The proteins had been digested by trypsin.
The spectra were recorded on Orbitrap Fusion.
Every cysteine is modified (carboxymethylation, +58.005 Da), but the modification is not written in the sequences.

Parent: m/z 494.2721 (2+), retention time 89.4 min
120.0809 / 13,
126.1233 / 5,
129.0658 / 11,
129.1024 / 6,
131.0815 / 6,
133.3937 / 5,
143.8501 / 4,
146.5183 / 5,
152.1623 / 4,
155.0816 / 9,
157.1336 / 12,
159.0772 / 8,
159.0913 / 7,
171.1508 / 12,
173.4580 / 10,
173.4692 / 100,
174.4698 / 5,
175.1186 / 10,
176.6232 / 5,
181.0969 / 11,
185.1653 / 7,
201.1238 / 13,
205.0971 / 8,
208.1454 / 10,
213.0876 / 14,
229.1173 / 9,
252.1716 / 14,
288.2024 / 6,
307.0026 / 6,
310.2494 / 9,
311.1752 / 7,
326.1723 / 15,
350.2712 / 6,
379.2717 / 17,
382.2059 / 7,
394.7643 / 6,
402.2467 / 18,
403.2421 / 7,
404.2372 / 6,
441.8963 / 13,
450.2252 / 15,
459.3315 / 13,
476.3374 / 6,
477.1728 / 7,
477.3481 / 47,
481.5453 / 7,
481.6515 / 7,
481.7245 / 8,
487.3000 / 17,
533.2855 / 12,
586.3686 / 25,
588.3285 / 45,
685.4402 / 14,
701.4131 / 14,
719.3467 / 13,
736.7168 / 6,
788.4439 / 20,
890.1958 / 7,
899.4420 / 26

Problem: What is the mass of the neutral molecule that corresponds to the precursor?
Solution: The calculation (m/z − 1.00728) × 2 returns 986.530 Da.

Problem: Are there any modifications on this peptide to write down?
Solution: No modification to report.

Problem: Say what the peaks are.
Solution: 175.1186: y1 +R, 288.2024: y2 +L, 402.2467: y4 +GG, 588.3285: y5 +W, 701.4131: y6 +L, 788.4439: y7 +S, 129.0658: b2 +AG, 382.2059: b5-H2O, 159.0913: immonium W

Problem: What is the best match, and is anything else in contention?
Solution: AGASLWGGLR (99%)

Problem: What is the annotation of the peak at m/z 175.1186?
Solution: m/z 175.1186 is due to y1, that is, the last residue (R), charge 1+.